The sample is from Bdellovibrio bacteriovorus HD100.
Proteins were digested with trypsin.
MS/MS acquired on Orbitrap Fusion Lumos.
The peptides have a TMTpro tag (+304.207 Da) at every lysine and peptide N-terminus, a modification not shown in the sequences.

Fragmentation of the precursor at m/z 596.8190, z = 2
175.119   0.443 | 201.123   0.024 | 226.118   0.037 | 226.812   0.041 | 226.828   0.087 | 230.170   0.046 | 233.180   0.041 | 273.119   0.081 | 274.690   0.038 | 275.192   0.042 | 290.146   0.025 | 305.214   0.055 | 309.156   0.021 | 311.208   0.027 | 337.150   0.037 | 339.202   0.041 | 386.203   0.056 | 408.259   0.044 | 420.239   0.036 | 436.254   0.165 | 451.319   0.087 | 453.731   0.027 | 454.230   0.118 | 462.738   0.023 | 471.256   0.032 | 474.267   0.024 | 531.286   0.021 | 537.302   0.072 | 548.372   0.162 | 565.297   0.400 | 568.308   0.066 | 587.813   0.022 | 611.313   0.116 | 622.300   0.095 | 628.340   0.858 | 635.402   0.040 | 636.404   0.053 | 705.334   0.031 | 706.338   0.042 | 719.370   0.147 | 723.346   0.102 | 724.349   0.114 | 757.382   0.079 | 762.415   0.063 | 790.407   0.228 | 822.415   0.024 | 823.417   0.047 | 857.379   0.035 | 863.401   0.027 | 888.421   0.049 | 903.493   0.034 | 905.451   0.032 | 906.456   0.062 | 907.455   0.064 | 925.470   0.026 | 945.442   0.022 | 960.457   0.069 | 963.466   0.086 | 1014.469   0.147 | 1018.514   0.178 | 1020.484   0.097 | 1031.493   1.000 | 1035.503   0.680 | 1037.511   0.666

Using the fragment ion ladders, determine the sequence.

At charge 2+, a precursor m/z of 596.8190 gives a neutral mass of 1191.623 Da.

y ladder from the C-terminus, baseline water + proton = 19.018:
y1 175.119: +156.101 = R
y2 290.146: +115.027 = D
y4 474.267: +184.121 = a gap, perhaps A + L/I
y5 531.286: +57.019 = G
y6 628.340: +97.054 = P
y7 757.382: +129.042 = E
The gap from the last y ion to the whole peptide (MH+) is 435.25, which corresponds to M with the terminal +304.21

b ions read from the N-terminal end; the starting point is a proton (1.007):
b1 436.254: +435.247 = M with the terminal +304.21
b2 565.297: +129.043 = E
b4 719.370: +154.073 = a gap, perhaps G + P
b5 790.407: +71.037 = A
b6 903.493: +113.086 = L/I
b7 1018.514: +115.021 = D
The last b ion falls 156.11 short of MH+ minus water, which corresponds to R

The sequence assigned to this spectrum is MEPGALDR, and its computed mass is 1191.624 Da. Caveat: nothing in these steps tells L from I.

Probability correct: 99%
Fragment ions:
175.119  y(1) +R
290.146  y(2) +D
474.267  y(4) +AL
531.286  y(5) +G
628.340  y(6) +P
757.382  y(7) +E
436.254  b(1) +M
565.297  b(2) +E
719.370  b(4) +PG
790.407  b(5) +A
903.493  b(6) +L
1018.514  b(7) +D
273.119  y(2)-NH3
386.203  y(3)-NH3
611.313  y(6)-NH3
408.259  a(1)
537.302  a(2)
762.415  a(5)
587.813  precursor-H2O++
226.118  int(PGA)
339.202  int(PGAL)
454.230  int(PGALD)
305.214  whole tag